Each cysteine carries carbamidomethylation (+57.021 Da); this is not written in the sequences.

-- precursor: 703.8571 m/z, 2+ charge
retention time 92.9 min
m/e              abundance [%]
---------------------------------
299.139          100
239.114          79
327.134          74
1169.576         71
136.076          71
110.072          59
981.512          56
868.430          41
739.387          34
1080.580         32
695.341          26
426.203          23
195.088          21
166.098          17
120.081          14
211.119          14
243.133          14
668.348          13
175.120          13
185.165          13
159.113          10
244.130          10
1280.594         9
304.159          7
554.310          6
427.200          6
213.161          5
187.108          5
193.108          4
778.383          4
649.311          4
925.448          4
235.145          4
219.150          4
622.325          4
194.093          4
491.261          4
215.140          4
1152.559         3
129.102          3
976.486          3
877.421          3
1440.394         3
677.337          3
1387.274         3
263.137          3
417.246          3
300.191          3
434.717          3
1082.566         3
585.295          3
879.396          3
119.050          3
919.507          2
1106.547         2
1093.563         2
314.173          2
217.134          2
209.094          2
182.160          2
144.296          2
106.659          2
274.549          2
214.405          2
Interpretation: YYVLEANHLER
Conf.: 99%
Other contenders: none close
Formula: C64H95N17O19
Calculated mass: 1405.6990 Da
Mass error: +0.4 ppm
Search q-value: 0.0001
Species: Helicobacter pylori
Residues the ladder does not order: none
Marked peaks: 175.12 = y1; 304.16 = y2; 417.25 = y3; 554.31 = y4; 668.35 = y5; 739.39 = y6; 868.43 = y7; 434.72 = y7 2+; 981.51 = y8; 491.26 = y8 2+; 1080.58 = y9; 622.33 = y10 2+; 327.13 = b2; 426.20 = b3; 299.14 = a2; 695.34 = prec-NH3 2+; 185.17 = internal VL-CO; 213.16 = internal VL; 215.14 = internal LE-CO; 235.15 = internal YV-CO; 243.13 = internal LE; 263.14 = internal YV; 314.17 = internal LEA; 110.07 = immonium H; 136.08 = immonium Y

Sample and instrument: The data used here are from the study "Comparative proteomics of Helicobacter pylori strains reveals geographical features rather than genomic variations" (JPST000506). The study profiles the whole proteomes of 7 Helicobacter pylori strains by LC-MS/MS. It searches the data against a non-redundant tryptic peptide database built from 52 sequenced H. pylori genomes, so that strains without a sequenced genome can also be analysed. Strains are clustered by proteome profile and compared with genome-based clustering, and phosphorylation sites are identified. Digestion was done with trypsin.